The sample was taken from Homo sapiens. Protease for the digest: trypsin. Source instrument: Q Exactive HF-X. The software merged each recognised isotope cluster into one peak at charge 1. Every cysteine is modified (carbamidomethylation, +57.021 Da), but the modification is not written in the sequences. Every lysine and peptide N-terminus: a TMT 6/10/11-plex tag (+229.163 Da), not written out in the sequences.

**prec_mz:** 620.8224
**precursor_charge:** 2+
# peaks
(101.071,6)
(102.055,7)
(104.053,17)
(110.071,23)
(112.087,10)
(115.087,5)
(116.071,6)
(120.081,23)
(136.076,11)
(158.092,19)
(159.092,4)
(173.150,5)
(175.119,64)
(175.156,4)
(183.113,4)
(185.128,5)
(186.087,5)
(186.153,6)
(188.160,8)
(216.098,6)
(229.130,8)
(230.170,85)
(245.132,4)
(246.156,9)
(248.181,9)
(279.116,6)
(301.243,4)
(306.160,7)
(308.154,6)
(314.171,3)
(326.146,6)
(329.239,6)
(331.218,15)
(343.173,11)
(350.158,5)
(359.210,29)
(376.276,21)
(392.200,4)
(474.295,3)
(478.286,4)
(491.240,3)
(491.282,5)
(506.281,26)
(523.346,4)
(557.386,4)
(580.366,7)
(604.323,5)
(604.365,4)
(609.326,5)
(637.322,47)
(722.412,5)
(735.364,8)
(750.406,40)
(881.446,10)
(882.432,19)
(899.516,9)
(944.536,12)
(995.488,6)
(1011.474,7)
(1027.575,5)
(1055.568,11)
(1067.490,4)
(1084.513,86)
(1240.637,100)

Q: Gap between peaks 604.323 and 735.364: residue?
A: The gap amounts to 131.041; the matching residue is methionine (M) at residue mass 131.040.

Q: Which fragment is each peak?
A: y1 +R (175.119), y2 +A (246.156), y4 +MN (491.240), y5 +L (604.323), y6 +M (735.364), y7 +F (882.432), b1 +E (359.210), b2 +F (506.281), b3 +M (637.322), b4 +L (750.406), b5 +M (881.446), b6 +N (995.488), y1-NH3 (158.092), y2-NH3 (229.130), y3-NH3 (343.173), a1 (331.218), a2 (478.286), a3 (609.326), a4 (722.412), precursor (1240.637), NA internal (186.087), ML internal (245.132), FM internal (279.116), FML internal (392.200), Imm-E (102.055), Imm-M (104.053), Imm-R-NH3 (112.087), Imm-F (120.081), intact tag (230.170)

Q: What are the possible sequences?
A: EFMLMNAR (confidence 99%)